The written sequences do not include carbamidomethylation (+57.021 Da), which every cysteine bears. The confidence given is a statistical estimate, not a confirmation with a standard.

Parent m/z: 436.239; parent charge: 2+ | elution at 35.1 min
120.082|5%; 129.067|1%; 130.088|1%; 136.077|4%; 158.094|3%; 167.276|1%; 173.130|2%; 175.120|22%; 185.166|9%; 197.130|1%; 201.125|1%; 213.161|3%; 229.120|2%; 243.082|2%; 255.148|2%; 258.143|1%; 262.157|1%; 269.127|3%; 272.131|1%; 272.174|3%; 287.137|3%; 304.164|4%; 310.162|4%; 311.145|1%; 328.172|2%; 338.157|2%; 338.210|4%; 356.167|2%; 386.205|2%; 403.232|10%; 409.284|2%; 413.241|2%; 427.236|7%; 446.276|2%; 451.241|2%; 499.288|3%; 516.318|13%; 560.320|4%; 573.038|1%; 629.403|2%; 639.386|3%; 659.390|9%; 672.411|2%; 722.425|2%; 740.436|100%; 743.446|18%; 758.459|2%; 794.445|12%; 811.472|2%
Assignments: [(158.094, "y1-NH3"), (175.120, "y1"), (185.166, "internal-LV-CO"), (201.125, "internal-VE-CO"), (213.161, "internal-LV"), (229.120, "internal-VE"), (243.082, "b2"), (287.137, "y2-NH3"), (304.164, "y2"), (328.172, "a3"), (338.157, "b3-H2O"), (338.210, "internal-Q[Ammonia-loss]IL"), (356.167, "b3"), (386.205, "y3-NH3"), (403.232, "y3"), (427.236, "precursor-H2O^2"), (451.241, "b4-H2O"), (499.288, "y4-NH3"), (516.318, "y4"), (629.403, "y5"), (722.425, "y6-H2O"), (740.436, "y6")]
Call: MQ[Ammonia-loss]ILVER (prob. 0.75)

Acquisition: Digestion was done with trypsin. Which instrument and fragmentation? Orbitrap Exploris 480 and HCD.